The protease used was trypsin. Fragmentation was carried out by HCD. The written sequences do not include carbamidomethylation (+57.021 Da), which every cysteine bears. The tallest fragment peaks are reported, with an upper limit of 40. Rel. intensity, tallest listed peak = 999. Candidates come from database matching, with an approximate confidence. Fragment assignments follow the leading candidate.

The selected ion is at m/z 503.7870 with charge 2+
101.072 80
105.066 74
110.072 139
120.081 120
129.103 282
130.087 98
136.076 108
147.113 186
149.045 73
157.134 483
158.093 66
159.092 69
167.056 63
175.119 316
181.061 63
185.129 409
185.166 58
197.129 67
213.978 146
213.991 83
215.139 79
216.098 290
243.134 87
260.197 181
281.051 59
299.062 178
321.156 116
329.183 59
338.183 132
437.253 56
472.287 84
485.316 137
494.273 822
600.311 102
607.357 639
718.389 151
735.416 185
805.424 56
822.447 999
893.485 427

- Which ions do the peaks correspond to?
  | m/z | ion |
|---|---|
| 175.119 | y(1) |
| 338.183 | y(2) |
| 437.253 | y(3) |
| 494.273 | y(4) |
| 607.357 | y(5) |
| 735.416 | y(6) |
| 822.447 | y(7) |
| 893.485 | y(8) |
| 185.129 | b(2) |
| 158.093 | y(1)-17 |
| 321.156 | y(2)-17 |
| 718.389 | y(6)-17 |
| 805.424 | y(7)-17 |
| 157.134 | a(2) |
| 216.098 | internal SQ |
| 329.183 | internal SQL |
| 101.072 | imm Q |
| 136.076 | imm Y |

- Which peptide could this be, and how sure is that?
  LASQLGVYR
Match confidence: secure

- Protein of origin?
  Breakpoint cluster region protein (BCR, P11274, Homo sapiens), residues 584 to 592; the same sequence is also encoded elsewhere (other genes: 1).

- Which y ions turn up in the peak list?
  y1, y2, y3, y4, y5, y6, y7 and y8.